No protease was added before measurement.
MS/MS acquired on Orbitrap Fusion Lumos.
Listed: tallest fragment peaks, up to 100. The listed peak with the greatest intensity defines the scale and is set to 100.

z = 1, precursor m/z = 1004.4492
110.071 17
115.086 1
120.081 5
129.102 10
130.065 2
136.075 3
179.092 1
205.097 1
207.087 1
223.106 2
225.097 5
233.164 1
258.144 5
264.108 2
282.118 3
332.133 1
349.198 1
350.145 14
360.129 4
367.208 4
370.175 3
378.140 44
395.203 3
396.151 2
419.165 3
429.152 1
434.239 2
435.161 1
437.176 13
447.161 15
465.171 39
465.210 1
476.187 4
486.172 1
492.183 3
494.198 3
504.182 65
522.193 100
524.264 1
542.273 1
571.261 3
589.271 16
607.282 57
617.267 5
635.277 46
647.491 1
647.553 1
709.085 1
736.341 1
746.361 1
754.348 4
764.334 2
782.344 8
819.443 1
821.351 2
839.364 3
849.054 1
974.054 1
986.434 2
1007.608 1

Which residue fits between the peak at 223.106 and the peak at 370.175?
A gap of 147.069 fits phenylalanine (F), residue mass 147.068.

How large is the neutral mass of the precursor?
1003.442 Da, where the mass equals 1 times (m/z − 1.00728).

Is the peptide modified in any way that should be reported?
Yes, this peptide carries cyclisation to pyroglutamate on the N-terminus.

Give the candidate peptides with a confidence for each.
[-17.0265]-QEHSGIFGF (high)

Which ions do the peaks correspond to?
y2 223.106, y3 370.175, b3 378.140, b4 465.171, b5 522.193, b6 635.277, b7 782.344, b8 839.364, y2-H2O 205.097, y7-H2O 746.361, b4-H2O 447.161, b5-H2O 504.182, b6-H2O 617.267, b7-H2O 764.334, b8-H2O 821.351, a3 350.145, a4 437.176, a5 494.198, a6 607.282, a7 754.348, precursor-H2O 986.434, HS-H2O internal 207.087, HS internal 225.097, SGI internal 258.144, HSG-H2O internal 264.108, HSG internal 282.118, HSGI internal 395.203, imm H 110.071, imm F 120.081

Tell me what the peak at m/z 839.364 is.
That's b8 at m/z 839.364, in other words the first 8 residues (QEHSGIFG), charge 1+.